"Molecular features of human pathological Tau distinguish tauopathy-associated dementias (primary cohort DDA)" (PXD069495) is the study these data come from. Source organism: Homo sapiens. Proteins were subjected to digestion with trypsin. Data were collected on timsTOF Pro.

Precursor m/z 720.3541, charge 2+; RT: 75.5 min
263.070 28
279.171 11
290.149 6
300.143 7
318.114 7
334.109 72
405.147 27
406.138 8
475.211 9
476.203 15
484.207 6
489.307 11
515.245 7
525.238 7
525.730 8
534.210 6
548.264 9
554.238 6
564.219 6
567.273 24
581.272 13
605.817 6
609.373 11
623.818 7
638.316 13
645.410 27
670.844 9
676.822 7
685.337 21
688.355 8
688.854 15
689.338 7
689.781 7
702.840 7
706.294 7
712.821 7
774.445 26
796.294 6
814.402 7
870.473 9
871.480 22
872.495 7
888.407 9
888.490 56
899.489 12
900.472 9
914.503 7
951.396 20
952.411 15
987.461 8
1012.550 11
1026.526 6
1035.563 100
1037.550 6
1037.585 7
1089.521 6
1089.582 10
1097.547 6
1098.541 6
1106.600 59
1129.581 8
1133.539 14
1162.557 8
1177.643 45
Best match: DM[Oxidation]AAFNERPIIF
Assignment confidence: 99%
Modified residues: oxidation on M2
Molecular formula: C65H98N16O19S
Mass error: +1.5 ppm
Intensity explained: 59%
Backbone bonds with an ion: 8 of 11
Species: Homo sapiens
Neutral mass: 1438.694 Da
Termini: one end was not made by the enzyme
Annotated peaks:
263.070 28 b2
279.171 11 y2
290.149 6 internal-AAF
300.143 7 ?
318.114 7 ?
334.109 72 b3
405.147 27 b4
406.138 8 ?
475.211 9 ?
476.203 15 b8++
484.207 6 ?
489.307 11 y4
515.245 7 ?
525.238 7 ?
525.730 8 ?
534.210 6 b5-H2O
548.264 9 ?
554.238 6 ?
564.219 6 ?
567.273 24 ?
581.272 13 b10++
605.817 6 ?
609.373 11 ?
623.818 7 ?
638.316 13 ?
645.410 27 y5
670.844 9 ?
676.822 7 ?
685.337 21 ?
688.355 8 p-CH4SO++
688.854 15 ?
689.338 7 ?
689.781 7 ?
702.840 7 ?
706.294 7 ?
712.821 7 ?
774.445 26 y6
796.294 6 ?
814.402 7 ?
870.473 9 y7-H2O
871.480 22 y7-NH3
872.495 7 ?
888.407 9 ?
888.490 56 y7
899.489 12 ?
900.472 9 ?
914.503 7 ?
951.396 20 b8
952.411 15 ?
987.461 8 ?
1012.550 11 ?
1026.526 6 ?
1035.563 100 y8
1037.550 6 ?
1037.585 7 ?
1089.521 6 ?
1089.582 10 y9-NH3
1097.547 6 ?
1098.541 6 ?
1106.600 59 y9
1129.581 8 ?
1133.539 14 ?
1162.557 8 ?
1177.643 45 y10